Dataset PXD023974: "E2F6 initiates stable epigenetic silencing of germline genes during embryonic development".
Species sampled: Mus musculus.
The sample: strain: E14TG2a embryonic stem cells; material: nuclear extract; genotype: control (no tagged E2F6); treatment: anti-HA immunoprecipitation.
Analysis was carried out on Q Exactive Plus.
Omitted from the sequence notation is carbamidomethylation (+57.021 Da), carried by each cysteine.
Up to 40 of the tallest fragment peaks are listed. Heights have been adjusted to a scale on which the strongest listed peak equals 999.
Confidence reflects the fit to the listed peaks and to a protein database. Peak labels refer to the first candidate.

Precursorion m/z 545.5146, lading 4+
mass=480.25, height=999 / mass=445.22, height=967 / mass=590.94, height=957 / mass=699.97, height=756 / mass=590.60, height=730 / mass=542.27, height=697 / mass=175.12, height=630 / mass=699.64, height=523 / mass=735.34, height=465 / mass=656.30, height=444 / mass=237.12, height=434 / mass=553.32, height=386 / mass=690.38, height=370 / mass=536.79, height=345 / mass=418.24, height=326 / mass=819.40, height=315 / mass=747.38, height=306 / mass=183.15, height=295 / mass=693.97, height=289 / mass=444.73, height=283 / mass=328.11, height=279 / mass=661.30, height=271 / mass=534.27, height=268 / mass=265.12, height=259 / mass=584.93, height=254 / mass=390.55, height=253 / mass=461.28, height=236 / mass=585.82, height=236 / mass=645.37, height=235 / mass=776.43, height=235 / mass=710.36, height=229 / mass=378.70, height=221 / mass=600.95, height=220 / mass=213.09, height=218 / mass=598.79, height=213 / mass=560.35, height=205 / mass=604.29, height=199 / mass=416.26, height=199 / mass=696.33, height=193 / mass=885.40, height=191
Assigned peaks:
- y1, 175.12
- y3, 416.26
- y4, 553.32
- y5, 690.38
- y8(2+), 534.27
- y9(2+), 598.79
- y10(2+), 656.30
- y12(2+), 735.34
- b4, 445.22
- b5, 542.27
- b7, 710.36
Best candidate: KGVCPPASADETFEHHLQR
ID confidence: 0.99
Chemical formula: C93H143N29O30S | Error: +0.8 ppm | Intensity explained: 32% | Protein: Programmed cell death protein 7 (Pdcd7, Q9WTY1) | Position in protein: 333-351 | Protein's organism: Mus musculus | Observed mass: 2178.029 Da